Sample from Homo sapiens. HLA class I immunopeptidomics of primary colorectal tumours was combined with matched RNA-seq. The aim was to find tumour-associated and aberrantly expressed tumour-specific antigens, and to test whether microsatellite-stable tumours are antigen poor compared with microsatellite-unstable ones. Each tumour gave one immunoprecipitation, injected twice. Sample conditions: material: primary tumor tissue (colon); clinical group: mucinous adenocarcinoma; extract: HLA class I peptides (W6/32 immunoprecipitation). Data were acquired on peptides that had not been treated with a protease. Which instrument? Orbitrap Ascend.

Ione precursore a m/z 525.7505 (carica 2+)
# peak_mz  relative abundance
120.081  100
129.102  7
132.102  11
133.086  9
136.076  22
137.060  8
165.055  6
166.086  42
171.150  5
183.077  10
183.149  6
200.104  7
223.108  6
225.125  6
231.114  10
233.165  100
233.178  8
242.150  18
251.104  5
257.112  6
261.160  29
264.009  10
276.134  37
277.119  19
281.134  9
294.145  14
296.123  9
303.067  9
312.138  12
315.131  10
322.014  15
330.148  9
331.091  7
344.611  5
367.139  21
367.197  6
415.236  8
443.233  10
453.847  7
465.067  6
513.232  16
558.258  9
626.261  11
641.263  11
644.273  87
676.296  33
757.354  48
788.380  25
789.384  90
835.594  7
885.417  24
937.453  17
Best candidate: AQDPTMLQF (near certain, 99%)
Monoisotopic mass: 1049.4852 Da | Mass error: +1.2 ppm | From protein: Cingulin (CGN, Q9P2M7) | Position in protein: 284-292 | Order not fixed by the main ion series: A1-Q2, P4-T5
Annotated peaks: imm. F at 120.081 | y1 at 166.086 | b2-NH3 at 183.077 | b2 at 200.104 | y2-H2O at 276.134 | y2-NH3 at 277.119 | y2 at 294.145 | int. PTM-H2O at 312.138 | b3 at 315.131 | int. PTM at 330.148 | int. PTML at 443.233 | b5 at 513.232 | b6-H2O at 626.261 | b6 at 644.273 | b7 at 757.354 | b8 at 885.417